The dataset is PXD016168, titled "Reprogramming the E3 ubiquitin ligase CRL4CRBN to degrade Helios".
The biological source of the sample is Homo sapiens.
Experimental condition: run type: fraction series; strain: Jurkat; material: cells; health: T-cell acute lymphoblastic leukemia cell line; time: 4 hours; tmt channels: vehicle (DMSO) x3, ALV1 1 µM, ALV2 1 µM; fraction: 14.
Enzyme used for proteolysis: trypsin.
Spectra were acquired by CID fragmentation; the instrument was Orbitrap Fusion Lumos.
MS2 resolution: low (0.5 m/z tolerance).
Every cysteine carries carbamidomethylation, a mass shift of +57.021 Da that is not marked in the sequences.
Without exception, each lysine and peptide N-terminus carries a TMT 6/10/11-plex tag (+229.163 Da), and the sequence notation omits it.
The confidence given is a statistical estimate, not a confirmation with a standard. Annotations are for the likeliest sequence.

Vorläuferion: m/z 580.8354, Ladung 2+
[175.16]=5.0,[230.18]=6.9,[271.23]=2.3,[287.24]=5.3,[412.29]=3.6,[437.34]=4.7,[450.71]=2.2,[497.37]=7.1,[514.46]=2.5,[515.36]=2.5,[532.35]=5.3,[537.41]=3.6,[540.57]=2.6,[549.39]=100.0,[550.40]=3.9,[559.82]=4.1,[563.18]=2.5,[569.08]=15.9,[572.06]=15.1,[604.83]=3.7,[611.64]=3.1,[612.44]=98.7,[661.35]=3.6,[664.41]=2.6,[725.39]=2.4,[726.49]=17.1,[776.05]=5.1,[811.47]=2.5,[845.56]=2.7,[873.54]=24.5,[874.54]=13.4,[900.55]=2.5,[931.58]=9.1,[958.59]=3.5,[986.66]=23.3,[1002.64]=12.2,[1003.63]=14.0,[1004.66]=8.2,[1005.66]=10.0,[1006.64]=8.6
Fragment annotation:
- 175.16: y1
- 271.23: y2-17
- 287.24: b1
- 497.37: b3
- 532.35: y4-17
- 549.39: y4
- 550.40: y4 M+1
- 572.06: precursor-18(2+)
- 612.44: b4
- 664.41: y5
- 726.49: b5
- 845.56: a6
- 873.54: b6
- 874.54: y7
- 958.59: a7
- 986.66: b7
Top hit: GPLDNFLR
Estimated confidence: 0.99
Modifications: only the fixed ones | Calculated mass: 1159.6552 Da | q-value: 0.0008 | Protein: Chromatin assembly factor 1 subunit A (CHAF1A, Q13111) | Taxon: Homo sapiens | Neutral mass: 1159.656 Da | Residues whose order the peaks leave open: P2-L3